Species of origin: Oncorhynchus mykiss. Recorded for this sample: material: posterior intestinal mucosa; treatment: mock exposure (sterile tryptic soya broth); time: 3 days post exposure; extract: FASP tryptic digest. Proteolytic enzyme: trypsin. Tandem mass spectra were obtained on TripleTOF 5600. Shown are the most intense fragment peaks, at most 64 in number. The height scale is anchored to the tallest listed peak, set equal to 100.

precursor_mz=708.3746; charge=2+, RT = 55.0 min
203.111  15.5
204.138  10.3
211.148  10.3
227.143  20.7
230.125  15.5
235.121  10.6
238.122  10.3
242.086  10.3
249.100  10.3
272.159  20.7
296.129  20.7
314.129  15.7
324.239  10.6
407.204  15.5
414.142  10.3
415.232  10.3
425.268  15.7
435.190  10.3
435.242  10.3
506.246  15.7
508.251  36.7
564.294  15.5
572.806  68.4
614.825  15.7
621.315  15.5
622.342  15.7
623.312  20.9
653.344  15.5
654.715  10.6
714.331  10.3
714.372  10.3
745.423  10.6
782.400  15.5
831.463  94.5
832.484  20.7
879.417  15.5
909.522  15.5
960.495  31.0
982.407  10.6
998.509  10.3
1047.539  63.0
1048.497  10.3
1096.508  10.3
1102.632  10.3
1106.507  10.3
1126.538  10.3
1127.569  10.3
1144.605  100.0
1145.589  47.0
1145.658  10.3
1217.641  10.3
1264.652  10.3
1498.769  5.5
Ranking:
1. GLTPSEPIITMEK (0.99)
Modified residues: none
Molecular formula: C62H106N14O21S
Calculated mass: 1414.7378 Da
Precursor error: -2.2 ppm
Intensity explained: 46%
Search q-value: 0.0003
Ions assigned: b3+ at 272.159, y3+ at 407.204, y4+ at 508.251, y10-NH3++ at 564.294, y10++ at 572.806, y11++ at 623.312, y7+ at 831.463, y8+ at 960.495, y9+ at 1047.539, y10-NH3+ at 1127.569, y10+ at 1144.605